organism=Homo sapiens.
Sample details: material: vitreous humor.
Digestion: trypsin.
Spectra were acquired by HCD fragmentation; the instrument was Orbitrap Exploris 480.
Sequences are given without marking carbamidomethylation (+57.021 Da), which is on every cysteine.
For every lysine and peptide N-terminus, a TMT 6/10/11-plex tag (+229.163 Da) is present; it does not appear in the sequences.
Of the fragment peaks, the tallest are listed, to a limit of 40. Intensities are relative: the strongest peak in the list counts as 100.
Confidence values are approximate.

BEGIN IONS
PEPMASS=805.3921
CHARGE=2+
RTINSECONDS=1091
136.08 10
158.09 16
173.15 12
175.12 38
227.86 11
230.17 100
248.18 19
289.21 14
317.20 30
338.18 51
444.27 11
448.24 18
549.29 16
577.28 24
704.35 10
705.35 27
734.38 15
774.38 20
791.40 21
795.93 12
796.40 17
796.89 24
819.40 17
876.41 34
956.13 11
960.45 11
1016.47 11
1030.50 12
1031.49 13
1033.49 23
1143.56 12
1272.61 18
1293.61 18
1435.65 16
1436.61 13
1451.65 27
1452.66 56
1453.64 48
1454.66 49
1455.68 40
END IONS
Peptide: SMEQNGPGLEYR
Match probability: 99%
Also possible: nothing close
Modifications: only the fixed ones
Intensity explained: 64%
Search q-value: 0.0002
From protein: Neural cell adhesion molecule L1-like protein (CHL1, O00533)
Location: 737-748
Order not shown by the fragments: P7-G8
Fragment matches: 175.12 -> y1; 338.18 -> y2; 734.38 -> y6; 791.40 -> y7; 1033.49 -> y9; 1293.61 -> y11; 317.20 -> b1; 448.24 -> b2; 577.28 -> b3; 705.35 -> b4; 819.40 -> b5; 876.41 -> b6; 1030.50 -> b8; 1143.56 -> b9; 1272.61 -> b10; 1435.65 -> b11; 158.09 -> y1-NH3; 774.38 -> y7-NH3; 1016.47 -> y9-NH3; 289.21 -> a1; 549.29 -> a3; 796.40 -> precursor-H2O^2; 796.89 -> precursor-NH3^2; 136.08 -> imm(Y); 230.17 -> cleaved tag